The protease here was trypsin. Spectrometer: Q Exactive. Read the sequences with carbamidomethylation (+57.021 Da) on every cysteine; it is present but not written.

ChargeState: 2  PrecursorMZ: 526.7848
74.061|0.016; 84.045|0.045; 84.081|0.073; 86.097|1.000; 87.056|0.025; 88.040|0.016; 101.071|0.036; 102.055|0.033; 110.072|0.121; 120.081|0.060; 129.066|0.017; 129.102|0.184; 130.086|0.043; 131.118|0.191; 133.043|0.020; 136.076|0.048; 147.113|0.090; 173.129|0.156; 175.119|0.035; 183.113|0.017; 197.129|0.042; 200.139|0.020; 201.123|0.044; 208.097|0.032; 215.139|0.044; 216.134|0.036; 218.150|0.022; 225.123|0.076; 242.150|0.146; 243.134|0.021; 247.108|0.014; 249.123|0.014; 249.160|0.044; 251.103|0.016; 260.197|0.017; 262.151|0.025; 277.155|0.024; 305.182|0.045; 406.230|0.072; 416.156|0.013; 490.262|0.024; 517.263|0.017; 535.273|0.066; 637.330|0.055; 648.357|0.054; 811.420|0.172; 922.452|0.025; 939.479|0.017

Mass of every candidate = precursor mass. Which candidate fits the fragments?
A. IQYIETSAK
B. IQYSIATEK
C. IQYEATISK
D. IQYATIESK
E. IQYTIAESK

Option A.

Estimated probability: 99%
What each peak is:
74.061  T immonium
84.045  E-H2O immonium
84.081  K-NH3 immonium
86.097  L/I immonium
101.071  Q immonium
102.055  E immonium
129.102  y1-H2O
130.086  y1-NH3
136.076  Y immonium
147.113  y1
200.139  y2-H2O
201.123  y2-NH3
215.139  internal IE-CO
218.150  y2
225.123  b2-NH3
242.150  b2
243.134  internal IE
249.160  internal YI-CO
277.155  internal YI
305.182  y3
406.230  y4
517.263  y5-H2O
535.273  y5
648.357  y6
811.420  y7
922.452  y8-NH3
939.479  y8